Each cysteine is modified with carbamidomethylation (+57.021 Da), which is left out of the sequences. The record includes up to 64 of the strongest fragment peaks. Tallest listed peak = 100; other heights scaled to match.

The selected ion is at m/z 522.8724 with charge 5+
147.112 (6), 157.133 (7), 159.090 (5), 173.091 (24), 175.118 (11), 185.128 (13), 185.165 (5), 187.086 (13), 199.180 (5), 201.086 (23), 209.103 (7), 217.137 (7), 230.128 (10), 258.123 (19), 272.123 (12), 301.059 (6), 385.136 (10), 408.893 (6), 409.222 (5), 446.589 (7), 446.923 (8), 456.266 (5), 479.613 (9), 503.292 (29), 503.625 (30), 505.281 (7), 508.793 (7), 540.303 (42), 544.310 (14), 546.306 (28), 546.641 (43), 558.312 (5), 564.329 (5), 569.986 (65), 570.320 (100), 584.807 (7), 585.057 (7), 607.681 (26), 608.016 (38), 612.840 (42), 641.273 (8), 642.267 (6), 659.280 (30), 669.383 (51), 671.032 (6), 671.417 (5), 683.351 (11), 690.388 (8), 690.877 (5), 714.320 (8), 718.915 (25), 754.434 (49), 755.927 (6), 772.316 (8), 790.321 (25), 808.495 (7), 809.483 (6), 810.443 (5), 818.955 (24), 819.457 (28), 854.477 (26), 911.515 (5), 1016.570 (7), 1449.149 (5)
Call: AWQDTGMLAEAVLHAHAHGRPTLK 99%
Modified residues: none
Formula: C115H180N36O32S
Mass error: -1.1 ppm
Intensity explained: 80%
Bonds covered: 13 of 23
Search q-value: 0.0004
Assignments: y16^3+ 13C 570.320 | y16^3+ 569.986 | y12^2+ 669.383 | y14^2+ 754.434 | y15^3+ 13C 546.641 | y11^2+ 612.840 | y17^3+ 13C 608.016 | b6 659.280 | y14^3+ 13C 503.625 | y14^3+ 503.292 | y15^2+ 13C 819.457 | y15^3+ 546.306 | y17^3+ 607.681 | y16^2+ 854.477 | b7 790.321 | y13^2+ 718.915 | int(AE-CO) 173.091 | y15^2+ 818.955 | int(AE) 201.086 | b2 258.123 | y10^2+ 544.310 | int(LA) 185.128 | int(AEA) 272.123 | a2 230.128 | y13^3+ 479.613 | y12^3+ 13C 446.923 | b7-H2O 772.316 | b6-H2O 641.273 | y9 1016.570 | int(LA-CO) 157.133 | int(HA) 209.103 | y9^2+ 508.793 | y12^3+ 446.589 | y11^3+ 408.893 | y1 147.112 | y15-NH3^2+ 810.443 | y6 671.417 | imm. W 159.090

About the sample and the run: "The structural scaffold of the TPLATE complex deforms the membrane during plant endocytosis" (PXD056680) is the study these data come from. The sample material stems from Arabidopsis thaliana. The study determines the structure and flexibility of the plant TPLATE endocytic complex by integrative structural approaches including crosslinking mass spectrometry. Cleaved with trypsin.